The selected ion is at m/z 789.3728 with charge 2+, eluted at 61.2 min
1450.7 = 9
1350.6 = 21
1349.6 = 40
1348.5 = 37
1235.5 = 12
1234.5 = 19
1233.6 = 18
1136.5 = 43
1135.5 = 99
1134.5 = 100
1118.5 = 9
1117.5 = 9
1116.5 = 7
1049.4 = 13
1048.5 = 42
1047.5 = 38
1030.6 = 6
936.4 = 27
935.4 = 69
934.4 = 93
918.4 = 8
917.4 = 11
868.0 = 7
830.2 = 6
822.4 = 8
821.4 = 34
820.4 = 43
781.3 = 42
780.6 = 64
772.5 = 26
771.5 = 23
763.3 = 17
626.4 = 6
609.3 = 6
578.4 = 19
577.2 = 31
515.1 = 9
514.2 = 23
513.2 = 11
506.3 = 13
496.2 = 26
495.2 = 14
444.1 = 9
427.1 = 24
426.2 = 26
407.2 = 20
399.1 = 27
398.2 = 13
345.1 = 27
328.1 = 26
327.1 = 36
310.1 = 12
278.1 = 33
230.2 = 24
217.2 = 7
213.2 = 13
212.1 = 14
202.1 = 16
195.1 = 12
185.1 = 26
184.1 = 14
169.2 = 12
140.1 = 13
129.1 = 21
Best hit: QTDVSINGWAVECR
Certainty: 0.99
Not ruled out: none close
PTMs: none
Molecular formula: C66H104N20O23S
Share of listed intensity explained: 52%
Bonds covered: 11 of 13
Fragment assignments: 1134.5 = y10, 934.4 = y8, 935.4 = y8 isotope, 780.6 = precursor-H2O²⁺, 820.4 = y7, 1047.5 = y9, 1348.5 = y12, 327.1 = b3-H2O, 278.1 = y2, 577.2 = y5, 345.1 = b3, 426.2 = b4-H2O, 230.2 = b2, 514.2 = b5-NH3, 407.2 = y3, 1233.6 = y11, 763.3 = y6, 202.1 = a2, 212.1 = b2-H2O, 506.3 = y4, 917.4 = y8-NH3, 513.2 = b5-H2O, 1117.5 = y10-NH3, 444.1 = b4, 515.1 = b5-NH3 isotope, 918.4 = y8-NH3 isotope, 1116.5 = y10-H2O, 1030.6 = y9-NH3, 626.4 = b6-H2O

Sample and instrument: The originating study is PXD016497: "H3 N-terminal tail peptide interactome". Taxonomy: Xenopus laevis. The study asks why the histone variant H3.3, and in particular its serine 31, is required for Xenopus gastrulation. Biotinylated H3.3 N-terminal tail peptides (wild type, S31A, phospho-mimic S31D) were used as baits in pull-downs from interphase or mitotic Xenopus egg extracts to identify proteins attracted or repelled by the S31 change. Sample conditions: material: egg extract; extract: biotinylated H3.3 N-terminal tail peptide pull-down, streptavidin beads. The peptides come from proteins digested with trypsin. Instrument = Orbitrap Fusion; fragmentation = HCD. Expect fragment mass errors of up to 0.5 m/z.